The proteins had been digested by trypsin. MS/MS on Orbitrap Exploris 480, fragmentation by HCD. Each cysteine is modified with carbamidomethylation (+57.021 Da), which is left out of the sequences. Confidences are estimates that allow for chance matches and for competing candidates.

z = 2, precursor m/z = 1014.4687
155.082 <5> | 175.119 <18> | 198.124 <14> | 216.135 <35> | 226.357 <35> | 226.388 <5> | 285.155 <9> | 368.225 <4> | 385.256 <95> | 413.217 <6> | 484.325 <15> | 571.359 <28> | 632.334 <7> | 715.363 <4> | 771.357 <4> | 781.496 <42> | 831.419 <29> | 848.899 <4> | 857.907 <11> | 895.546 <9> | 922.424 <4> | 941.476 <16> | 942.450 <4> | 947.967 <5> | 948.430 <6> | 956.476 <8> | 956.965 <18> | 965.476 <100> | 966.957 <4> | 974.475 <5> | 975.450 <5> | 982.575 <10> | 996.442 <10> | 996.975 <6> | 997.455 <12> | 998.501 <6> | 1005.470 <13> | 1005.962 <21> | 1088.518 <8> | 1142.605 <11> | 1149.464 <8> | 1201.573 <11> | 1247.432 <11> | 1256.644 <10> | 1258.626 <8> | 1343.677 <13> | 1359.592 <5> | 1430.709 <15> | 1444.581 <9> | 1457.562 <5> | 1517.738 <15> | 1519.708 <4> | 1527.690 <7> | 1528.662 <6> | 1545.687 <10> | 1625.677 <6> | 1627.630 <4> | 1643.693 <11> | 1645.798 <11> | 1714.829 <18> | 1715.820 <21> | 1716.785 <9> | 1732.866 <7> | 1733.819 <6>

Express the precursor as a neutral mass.
With 1.00728 as the proton mass, (m/z − 1.00728) × 2 = 2026.923 Da.

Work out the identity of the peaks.
175.119: y1 +R, 385.256: y3 +PL, 484.325: y4 +V, 571.359: y5 +S, 781.496: y7 +PI, 895.546: y8 +N, 982.575: y9 +S, 1142.605: y10 +C, 1256.644: y11 +N, 1343.677: y12 +S, 1430.709: y13 +S, 1517.738: y14 +S, 1645.798: y15 +Q, 216.135: b2 +SK, 1247.432: b11, 1457.562: b13 +PI, 1643.693: b15 +SV, 368.225: y3-NH3, 1714.829: y16-H3PO4, 857.907: y16-H3PO4++, 198.124: b2-H2O, 285.155: b3-H3PO4, 413.217: b4-H3PO4, 1149.464: b11-H3PO4, 1359.592: b13-H3PO4, 1545.687: b15-H3PO4, 1625.677: b15-H2O, 965.476: p-H3PO4++, 1005.470: p-H2O++, 1005.962: p-NH3++, 1715.820: y16-H3PO4 M+1

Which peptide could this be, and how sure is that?
SKS(+79.97)QSSSNCSNPISVPLR
Posterior probability: 98%
Other contenders: none

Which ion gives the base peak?
The peak at m/z 965.476 comes from p-H3PO4++, that is, the whole peptide after loss of phosphoric acid.

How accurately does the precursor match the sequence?
From the calculated m/z, 1014.4644, an error of +4.2 ppm follows.